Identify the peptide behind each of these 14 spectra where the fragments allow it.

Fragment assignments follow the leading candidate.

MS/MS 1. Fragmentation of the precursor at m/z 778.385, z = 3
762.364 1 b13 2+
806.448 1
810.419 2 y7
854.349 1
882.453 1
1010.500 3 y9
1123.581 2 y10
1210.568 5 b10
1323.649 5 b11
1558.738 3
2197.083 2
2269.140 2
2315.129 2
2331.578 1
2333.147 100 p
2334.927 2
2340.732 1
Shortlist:
* HM(ox)GLFDHAAK(hib)IEAAC(cam)FATIK (long shot, 35%)
Neutral mass: 2332.133 Da

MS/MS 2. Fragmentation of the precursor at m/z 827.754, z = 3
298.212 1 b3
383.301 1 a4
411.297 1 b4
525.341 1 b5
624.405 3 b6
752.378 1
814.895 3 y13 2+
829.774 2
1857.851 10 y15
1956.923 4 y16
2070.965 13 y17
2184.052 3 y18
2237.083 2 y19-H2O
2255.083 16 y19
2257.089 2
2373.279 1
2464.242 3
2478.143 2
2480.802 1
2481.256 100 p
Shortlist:
* IIAINVNDPEAEK(hib)FHDIDDVK (long shot, 35%)
Neutral mass: 2480.240 Da

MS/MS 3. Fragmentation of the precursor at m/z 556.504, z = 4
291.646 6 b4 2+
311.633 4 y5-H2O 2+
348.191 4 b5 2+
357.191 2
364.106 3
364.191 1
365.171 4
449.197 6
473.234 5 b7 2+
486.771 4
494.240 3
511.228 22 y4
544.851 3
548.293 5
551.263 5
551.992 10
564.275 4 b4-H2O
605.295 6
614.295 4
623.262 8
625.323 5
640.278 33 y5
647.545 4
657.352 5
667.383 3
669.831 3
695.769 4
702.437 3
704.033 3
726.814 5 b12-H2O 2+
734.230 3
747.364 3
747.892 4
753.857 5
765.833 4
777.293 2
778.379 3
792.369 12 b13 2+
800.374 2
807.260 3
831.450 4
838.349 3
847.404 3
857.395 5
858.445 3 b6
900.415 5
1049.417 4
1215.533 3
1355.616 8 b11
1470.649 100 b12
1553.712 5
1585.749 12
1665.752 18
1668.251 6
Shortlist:
* HTEK(hib)IYSHSGEDIEFGC(cam)K (long shot, 35%)
Neutral mass: 2221.987 Da

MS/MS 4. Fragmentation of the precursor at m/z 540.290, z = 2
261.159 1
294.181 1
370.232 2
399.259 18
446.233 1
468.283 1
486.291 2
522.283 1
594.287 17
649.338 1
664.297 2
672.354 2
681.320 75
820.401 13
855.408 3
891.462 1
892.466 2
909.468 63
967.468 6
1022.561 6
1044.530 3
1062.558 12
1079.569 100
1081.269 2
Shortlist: no peptide assigned
Neutral mass: 1078.565 Da

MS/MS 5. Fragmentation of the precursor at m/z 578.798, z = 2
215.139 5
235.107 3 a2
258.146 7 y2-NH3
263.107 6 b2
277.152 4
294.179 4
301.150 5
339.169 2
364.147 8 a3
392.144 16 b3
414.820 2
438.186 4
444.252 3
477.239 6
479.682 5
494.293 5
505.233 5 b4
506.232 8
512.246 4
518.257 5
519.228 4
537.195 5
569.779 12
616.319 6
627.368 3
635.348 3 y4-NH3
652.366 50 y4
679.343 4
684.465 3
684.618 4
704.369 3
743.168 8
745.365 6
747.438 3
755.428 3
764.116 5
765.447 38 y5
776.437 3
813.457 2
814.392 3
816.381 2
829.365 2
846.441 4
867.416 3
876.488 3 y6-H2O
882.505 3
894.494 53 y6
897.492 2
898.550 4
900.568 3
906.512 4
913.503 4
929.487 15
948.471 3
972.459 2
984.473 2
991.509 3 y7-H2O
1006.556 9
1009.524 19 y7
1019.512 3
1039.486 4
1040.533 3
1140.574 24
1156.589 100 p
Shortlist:
* FDEIYK(hib)QK (very likely, 85%)
Neutral mass: 1155.581 Da | Order not shown by the fragments: Y5-K8

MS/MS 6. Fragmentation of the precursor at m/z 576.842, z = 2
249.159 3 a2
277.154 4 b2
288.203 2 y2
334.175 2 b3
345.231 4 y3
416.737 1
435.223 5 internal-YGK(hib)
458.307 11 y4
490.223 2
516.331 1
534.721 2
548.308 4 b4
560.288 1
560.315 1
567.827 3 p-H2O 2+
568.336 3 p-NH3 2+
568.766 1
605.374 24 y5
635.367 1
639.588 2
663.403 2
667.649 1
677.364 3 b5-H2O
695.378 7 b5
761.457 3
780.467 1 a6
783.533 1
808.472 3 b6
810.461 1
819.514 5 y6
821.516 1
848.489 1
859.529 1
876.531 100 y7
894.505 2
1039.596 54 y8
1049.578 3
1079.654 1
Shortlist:
* IYGK(hib)FLGLR (very likely, 90%)
Neutral mass: 1151.669 Da | Order not shown by the fragments: L8-R9

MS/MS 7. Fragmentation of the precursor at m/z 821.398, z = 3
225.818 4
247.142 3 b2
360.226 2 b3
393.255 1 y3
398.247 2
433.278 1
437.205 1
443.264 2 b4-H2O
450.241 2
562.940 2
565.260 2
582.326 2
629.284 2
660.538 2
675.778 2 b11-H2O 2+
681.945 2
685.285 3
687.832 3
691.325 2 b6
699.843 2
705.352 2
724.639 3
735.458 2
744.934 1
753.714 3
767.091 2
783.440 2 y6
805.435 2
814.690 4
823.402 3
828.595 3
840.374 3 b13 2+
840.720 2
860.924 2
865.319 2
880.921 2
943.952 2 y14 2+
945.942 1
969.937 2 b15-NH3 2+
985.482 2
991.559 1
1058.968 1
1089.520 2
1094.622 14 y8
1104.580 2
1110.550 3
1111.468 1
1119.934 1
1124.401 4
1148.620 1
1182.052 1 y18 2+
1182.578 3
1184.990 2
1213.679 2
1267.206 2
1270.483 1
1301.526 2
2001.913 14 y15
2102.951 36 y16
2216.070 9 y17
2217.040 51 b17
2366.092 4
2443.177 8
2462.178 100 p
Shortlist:
* VFITDDFHDMM(ox)PK(hib)YLNFVK (toss-up, 50%)
* VFITDDFHDM(ox)MPK(hib)YLNFVK (toss-up, 40%)
Positional isomers that this scan does not fully resolve.
Neutral mass: 2461.172 Da

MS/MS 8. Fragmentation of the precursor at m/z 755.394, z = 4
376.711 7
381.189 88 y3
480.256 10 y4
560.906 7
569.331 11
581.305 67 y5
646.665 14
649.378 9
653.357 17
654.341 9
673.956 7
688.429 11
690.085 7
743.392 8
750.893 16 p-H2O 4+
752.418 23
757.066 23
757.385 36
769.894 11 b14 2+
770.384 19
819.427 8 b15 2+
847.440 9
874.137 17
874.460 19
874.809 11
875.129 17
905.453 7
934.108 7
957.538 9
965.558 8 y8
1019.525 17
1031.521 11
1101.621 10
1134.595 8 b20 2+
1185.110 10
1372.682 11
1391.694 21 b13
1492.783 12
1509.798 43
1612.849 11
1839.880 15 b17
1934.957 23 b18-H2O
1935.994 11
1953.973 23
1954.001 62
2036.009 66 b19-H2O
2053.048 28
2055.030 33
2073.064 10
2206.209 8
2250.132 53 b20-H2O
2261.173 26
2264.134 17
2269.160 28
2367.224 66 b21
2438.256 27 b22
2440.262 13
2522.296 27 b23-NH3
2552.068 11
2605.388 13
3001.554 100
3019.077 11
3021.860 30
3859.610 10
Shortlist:
* LVSNHSLHETSSVFVDSLTK(hib)VATVPQH (toss-up, 40%)
Neutral mass: 3017.547 Da

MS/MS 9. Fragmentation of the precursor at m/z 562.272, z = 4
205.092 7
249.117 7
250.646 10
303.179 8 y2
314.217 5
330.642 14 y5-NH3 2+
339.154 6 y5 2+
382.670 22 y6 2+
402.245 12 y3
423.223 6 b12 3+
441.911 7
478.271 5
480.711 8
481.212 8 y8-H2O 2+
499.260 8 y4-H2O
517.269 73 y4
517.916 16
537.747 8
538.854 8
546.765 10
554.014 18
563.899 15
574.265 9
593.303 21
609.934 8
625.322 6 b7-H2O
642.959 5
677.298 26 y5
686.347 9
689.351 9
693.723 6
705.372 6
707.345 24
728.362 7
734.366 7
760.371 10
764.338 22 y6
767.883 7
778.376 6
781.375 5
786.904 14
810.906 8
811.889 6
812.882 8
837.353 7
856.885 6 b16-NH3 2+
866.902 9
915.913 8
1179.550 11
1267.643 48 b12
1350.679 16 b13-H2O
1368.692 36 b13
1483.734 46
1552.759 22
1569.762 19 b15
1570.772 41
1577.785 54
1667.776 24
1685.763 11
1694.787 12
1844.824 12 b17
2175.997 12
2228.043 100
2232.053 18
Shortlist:
* K(hib)GGVASGMKHVETNSC(cam)DVQR (long shot, 25%)
* KGGVASGMK(hib)HVETNSC(cam)DVQR (long shot, 15%)
Positional isomers that this scan does not fully resolve.
Neutral mass: 2245.059 Da

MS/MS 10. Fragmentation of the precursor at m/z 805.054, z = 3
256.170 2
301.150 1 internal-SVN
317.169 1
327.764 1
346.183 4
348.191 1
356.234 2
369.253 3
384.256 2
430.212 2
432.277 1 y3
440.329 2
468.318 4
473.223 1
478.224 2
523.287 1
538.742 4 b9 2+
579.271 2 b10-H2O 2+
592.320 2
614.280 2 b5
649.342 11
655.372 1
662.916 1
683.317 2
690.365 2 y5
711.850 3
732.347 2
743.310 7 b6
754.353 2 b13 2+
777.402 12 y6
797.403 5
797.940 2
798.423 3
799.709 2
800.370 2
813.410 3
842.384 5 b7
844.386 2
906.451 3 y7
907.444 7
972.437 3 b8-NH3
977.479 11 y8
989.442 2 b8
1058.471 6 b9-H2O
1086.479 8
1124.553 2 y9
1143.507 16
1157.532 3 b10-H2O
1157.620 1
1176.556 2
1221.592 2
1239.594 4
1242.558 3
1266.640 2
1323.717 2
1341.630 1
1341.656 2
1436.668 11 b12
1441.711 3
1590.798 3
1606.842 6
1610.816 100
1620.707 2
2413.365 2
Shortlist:
* NHYQAEVFSVNFAESEEAK(hib)K (very likely, 85%)
Neutral mass: 2412.140 Da | Order not shown by the fragments: N1-A5, V10-N11, A18-K20

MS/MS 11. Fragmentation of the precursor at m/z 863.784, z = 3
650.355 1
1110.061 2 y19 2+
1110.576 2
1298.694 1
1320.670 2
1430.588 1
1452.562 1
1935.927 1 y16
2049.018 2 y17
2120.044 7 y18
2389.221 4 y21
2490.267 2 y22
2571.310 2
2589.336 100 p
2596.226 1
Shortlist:
* VTAVVALQEGHSLSHGDLK(hib)EWAR (long shot, 30%)
Neutral mass: 2588.330 Da

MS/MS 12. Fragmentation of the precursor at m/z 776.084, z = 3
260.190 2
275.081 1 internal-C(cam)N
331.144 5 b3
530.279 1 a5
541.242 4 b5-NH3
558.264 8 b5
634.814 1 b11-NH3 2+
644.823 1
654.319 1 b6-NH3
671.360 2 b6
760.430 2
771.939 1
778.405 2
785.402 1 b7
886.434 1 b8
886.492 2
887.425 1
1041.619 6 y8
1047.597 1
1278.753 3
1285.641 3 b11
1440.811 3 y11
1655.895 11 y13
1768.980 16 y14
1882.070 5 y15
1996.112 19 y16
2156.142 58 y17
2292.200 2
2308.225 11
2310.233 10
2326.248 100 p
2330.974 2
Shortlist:
* GIC(cam)NLLNTYHVPELIK(hib)DIK (long shot, 35%)
Neutral mass: 2325.230 Da

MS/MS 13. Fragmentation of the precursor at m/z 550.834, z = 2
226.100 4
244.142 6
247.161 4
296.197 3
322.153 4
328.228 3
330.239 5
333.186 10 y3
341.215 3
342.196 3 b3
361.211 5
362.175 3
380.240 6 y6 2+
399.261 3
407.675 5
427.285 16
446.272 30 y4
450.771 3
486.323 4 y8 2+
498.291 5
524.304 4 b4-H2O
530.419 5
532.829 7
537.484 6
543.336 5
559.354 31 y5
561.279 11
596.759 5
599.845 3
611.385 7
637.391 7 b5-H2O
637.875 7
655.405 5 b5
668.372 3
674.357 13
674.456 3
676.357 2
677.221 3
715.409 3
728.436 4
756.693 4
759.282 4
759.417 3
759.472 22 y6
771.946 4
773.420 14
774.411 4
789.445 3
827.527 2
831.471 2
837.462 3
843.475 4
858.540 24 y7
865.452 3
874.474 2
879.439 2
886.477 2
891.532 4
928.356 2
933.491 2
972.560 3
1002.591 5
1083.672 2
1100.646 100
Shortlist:
* ELVK(lac)ILSAR (likely, 75%)
Neutral mass: 1099.653 Da

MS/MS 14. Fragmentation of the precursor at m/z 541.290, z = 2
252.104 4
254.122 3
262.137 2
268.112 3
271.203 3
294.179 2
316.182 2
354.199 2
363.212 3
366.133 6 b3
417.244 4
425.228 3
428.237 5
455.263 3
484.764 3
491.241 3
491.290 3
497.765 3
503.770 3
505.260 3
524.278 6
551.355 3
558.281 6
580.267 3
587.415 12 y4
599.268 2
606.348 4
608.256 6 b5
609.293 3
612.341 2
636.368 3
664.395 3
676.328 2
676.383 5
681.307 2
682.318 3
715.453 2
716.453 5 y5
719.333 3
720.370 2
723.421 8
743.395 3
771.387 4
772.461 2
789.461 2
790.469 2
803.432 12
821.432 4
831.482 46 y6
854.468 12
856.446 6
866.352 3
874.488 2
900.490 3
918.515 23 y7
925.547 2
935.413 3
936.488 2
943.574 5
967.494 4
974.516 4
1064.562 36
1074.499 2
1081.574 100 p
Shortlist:
* YSDELLK(hib)K (toss-up, 55%)
* YSDELLKK(hib) (long shot, 35%)
Positional isomers that this scan does not fully resolve.
Neutral mass: 1080.565 Da

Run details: In terms of species, the sample is from Mus musculus. The proteins were cleaved with trypsin. The experiment used timsTOF Pro as its mass spectrometer. Multiply charged fragments may be listed at their singly charged m/z, since the data were charge-deconvoluted.